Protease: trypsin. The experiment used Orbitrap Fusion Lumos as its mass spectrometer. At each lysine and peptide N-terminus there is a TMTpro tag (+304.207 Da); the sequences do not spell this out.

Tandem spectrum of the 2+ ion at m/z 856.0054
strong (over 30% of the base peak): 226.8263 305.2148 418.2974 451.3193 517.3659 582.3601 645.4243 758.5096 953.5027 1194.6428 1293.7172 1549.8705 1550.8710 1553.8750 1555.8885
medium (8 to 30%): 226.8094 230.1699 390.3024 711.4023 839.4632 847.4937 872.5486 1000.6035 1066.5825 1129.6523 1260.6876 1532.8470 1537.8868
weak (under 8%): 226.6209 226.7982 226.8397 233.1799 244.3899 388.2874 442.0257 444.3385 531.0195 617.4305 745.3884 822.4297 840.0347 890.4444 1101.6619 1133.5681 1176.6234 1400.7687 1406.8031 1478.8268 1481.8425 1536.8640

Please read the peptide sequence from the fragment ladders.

The precursor m/z of 856.0054 at charge 2+ translates to a neutral mass of 1709.996 Da.

y ladder as read from the C-terminus, with water plus a proton (19.018) as the base:
y1 451.3193: +432.3015 = K(+304.21)
y2 582.3601: +131.0408 = M
y3 711.4023: +129.0422 = E
y4 839.4632: +128.0609 = Q
y5 953.5027: +114.0395 = N
y6 1066.5825: +113.0798 = L/I
y7 1194.6428: +128.0603 = Q
y8 1293.7172: +99.0744 = V
Final y -> MH+: 417.29 = L/I with the terminal +304.21

From a start of one proton (1.007), the b ions read from the N-terminal end:
b1 418.2974: +417.2901 = L/I with the terminal +304.21
b2 517.3659: +99.0685 = V
b3 645.4243: +128.0584 = Q
b4 758.5096: +113.0853 = L/I
b5 872.5486: +114.0390 = N
b6 1000.6035: +128.0549 = Q
b7 1129.6523: +129.0488 = E
b8 1260.6876: +131.0353 = M
MH+ - H2O - last b ion: 432.31 = K(+304.21)

So the match is LVQLNQEMK, and its mass works out to 1710.000 Da. These steps cannot tell L from I.

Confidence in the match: almost certain
Peak labels: 451.3193 is y1, 582.3601 is y2, 711.4023 is y3, 839.4632 is y4, 953.5027 is y5, 1066.5825 is y6, 1194.6428 is y7, 1293.7172 is y8, 418.2974 is b1, 517.3659 is b2, 645.4243 is b3, 758.5096 is b4, 872.5486 is b5, 1000.6035 is b6, 1129.6523 is b7, 1260.6876 is b8, 822.4297 is y4-NH3, 1176.6234 is y7-H2O, 390.3024 is a1, 617.4305 is a3, 1101.6619 is a7, 847.4937 is p-NH3++, 305.2148 is tag ion